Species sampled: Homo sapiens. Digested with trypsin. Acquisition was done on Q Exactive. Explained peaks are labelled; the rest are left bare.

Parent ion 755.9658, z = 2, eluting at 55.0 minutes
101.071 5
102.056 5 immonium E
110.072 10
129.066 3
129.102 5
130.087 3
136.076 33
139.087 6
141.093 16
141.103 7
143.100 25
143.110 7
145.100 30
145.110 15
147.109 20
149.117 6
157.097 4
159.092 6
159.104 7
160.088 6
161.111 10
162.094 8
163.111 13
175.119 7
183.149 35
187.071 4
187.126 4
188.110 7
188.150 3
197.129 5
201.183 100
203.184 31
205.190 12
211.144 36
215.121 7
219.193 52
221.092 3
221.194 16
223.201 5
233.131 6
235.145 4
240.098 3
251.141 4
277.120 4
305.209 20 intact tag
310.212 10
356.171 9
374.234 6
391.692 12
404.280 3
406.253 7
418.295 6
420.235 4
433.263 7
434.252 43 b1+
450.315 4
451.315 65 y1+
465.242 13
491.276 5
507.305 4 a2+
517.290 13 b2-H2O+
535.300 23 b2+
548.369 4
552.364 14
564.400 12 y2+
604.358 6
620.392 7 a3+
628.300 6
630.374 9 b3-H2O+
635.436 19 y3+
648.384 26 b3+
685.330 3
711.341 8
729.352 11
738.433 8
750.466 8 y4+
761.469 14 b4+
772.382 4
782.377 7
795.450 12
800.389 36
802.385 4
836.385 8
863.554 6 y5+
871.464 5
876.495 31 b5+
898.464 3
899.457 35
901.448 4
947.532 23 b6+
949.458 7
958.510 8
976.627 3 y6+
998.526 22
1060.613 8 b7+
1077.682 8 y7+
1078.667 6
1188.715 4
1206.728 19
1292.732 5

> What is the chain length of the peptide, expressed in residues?
It has 8 residues.

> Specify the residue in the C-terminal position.
K, lysine.

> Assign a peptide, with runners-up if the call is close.
(itraq8)-ETLLDAIK(itraq8)
Probability correct: 99%
Apparently also in the isolation window: (itraq8)-C(cam)YTAVVPLVYGGETK(itraq8) [z=3] - 552.36 (y2+), 628.30 (b2+), 729.35 (b3+), 795.45 (y5+), 800.39 (b4+), 899.46 (b5+), 958.51 (y6+), 998.53 (b6+)